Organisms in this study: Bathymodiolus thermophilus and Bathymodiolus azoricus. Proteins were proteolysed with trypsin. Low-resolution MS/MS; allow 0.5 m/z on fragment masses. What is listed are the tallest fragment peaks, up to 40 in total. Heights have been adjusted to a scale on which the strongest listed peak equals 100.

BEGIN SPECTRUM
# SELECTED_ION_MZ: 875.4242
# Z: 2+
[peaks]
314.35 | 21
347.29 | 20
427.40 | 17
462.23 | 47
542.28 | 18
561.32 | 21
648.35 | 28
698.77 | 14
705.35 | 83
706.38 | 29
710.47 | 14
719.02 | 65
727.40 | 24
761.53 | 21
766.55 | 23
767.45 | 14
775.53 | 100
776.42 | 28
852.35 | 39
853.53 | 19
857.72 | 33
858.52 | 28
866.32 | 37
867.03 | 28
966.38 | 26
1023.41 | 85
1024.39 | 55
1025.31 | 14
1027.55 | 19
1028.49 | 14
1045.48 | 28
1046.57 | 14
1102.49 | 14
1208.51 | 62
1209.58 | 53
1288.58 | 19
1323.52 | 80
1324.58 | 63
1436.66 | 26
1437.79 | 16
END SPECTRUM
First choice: SILIDGQGNFGSVDGDR
Estimated probability: 99%
Elemental formula: C73H116N22O28 | Mass error: +0.5 ppm | Share of listed intensity explained: 85% | Bonds covered: 12 of 16 | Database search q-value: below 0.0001
Annotation: y3+ 347.29, y4+ 462.23, y5+ 561.32, y6+ 648.35, y7+ 705.35, y8+ 852.35, y9+ 966.38, y10+ 1023.41, y12+ 1208.51, y13+ 1323.52, y14+ 1436.66, y14++ 719.02, y15++ 775.53, b3+ 314.35, b4+ 427.40, b5+ 542.28, b7+ 727.40, b10+ 1045.48, b11+ 1102.49, b13+ 1288.58, b10-H2O+ 1027.55, y15-H2O++ or b8-H2O+ 766.55, prec-H2O++ 866.32, y7+ isotope 706.38, y8+ isotope 853.53, y10+ isotope 1024.39, b10+ isotope 1046.57, y12+ isotope 1209.58, y13+ isotope 1324.58, y14+ isotope 1437.79